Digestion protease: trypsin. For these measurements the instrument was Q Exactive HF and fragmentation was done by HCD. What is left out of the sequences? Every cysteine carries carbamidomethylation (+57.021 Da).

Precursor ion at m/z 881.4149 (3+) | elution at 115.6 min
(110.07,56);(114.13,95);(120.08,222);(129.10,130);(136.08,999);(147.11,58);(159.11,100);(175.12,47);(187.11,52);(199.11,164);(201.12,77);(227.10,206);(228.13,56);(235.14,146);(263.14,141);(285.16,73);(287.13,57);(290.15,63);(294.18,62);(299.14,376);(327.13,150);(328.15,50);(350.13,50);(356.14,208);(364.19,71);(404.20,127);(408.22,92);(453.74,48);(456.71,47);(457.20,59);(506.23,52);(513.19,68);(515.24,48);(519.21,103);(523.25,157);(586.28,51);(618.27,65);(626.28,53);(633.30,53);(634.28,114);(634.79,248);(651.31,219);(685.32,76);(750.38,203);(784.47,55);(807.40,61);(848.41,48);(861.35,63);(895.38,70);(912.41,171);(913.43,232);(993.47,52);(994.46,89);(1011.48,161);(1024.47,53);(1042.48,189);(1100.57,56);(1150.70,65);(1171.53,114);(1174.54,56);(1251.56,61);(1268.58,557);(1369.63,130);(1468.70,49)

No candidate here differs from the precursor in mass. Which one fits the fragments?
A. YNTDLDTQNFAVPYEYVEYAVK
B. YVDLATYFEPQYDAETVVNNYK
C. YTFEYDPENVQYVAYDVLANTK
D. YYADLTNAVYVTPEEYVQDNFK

YYADLTNAVYVTPEEYVQDNFK, labeled D. Matched b and y ions per candidate: 2 for A, 2 for B, 1 for C and 19 for D.

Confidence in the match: 99%
Peak annotations: Y immonium = 136.08, y10 = 1268.58, a2 = 299.14, y10++ = 634.79, y7 = 913.43, F immonium = 120.08, y5 = 651.31, internal PEE = 356.14, internal PE = 227.10, y6 = 750.38, y8 = 1042.48, b8 = 912.41, internal TP = 199.11, b9 = 1011.48, y4 = 523.25, b2 = 327.13, internal VY-CO = 235.14, internal VY = 263.14, y1-H2O = 129.10, y11 = 1369.63, y9 = 1171.53, y5-NH3 = 634.28, internal PEEY = 519.21, y3 = 408.22, b9-NH3 = 994.46, internal VT = 201.12, internal NAV = 285.16, internal YVT = 364.19, b8-NH3 = 895.38, b4 = 513.19, y2 = 294.18, y10-NH3 = 1251.56, internal TPEE = 457.20, y1 = 147.11, internal TNA = 287.13, internal VQ = 228.13, b10 = 1174.54, y8-H2O = 1024.47, y5-H2O = 633.30, b5 = 626.28, b9-H2O = 993.47, internal YAD = 350.13, y12 = 1468.70